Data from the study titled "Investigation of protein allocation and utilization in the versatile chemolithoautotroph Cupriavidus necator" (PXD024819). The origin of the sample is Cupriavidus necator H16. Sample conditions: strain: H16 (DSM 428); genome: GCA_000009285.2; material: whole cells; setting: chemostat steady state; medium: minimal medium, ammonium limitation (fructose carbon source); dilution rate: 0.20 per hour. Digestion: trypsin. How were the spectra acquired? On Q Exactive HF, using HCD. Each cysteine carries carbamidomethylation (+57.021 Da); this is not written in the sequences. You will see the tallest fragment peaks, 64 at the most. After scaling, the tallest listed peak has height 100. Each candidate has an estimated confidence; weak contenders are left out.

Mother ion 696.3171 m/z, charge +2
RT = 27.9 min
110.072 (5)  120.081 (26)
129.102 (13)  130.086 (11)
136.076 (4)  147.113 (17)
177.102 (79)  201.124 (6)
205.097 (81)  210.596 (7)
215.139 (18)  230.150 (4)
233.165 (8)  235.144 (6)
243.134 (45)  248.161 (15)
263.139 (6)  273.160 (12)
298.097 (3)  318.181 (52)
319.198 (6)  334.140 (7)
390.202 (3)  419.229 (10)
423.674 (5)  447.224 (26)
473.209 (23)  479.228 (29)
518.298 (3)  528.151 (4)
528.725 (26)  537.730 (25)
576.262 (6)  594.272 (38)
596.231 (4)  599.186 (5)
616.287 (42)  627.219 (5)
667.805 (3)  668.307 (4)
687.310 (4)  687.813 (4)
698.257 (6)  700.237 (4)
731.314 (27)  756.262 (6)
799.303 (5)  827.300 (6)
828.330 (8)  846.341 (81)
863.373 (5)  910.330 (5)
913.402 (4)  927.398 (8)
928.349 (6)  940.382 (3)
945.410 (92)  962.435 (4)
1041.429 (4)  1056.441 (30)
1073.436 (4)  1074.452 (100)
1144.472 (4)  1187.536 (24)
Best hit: GFIEVDDHCATK (confident)
Mods: only the fixed ones
Monoisotopic mass: 1390.6187 Da
Mass error: +0.7 ppm
Share of listed intensity explained: 88%
Bonds covered: 11 of 11
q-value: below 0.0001
Taxon: Cupriavidus necator
Observed mass: 1390.620 Da
Fragment annotation: immonium H 110.072 | immonium F 120.081 | y1-H2O 129.102 | y1-NH3 130.086 | y1 147.113 | a2 177.102 | b2 205.097 | internal IE-CO 215.139 | y2-H2O 230.150 | internal IE 243.134 | y2 248.161 | internal HC 298.097 | b3 318.181 | y3 319.198 | internal FIE 390.202 | a4 419.229 | y7++ 423.674 | b4 447.224 | y8++ 473.209 | y4 479.228 | internal DDHC 528.151 | y9-H2O++ 528.725 | y9++ 537.730 | y10++ 594.272 | y5 616.287 | y11++ 667.805 | y11++ 13C 668.307 | parent-H2O++ 687.310 | parent-H2O++ 13C 687.813 | y6 731.314 | y7-H2O 828.330 | y7 846.341 | b8 913.402 | y8-H2O 927.398 | y8 945.410 | y9-H2O 1056.441 | b9 1073.436 | y9 1074.452 | b10 1144.472 | y10 1187.536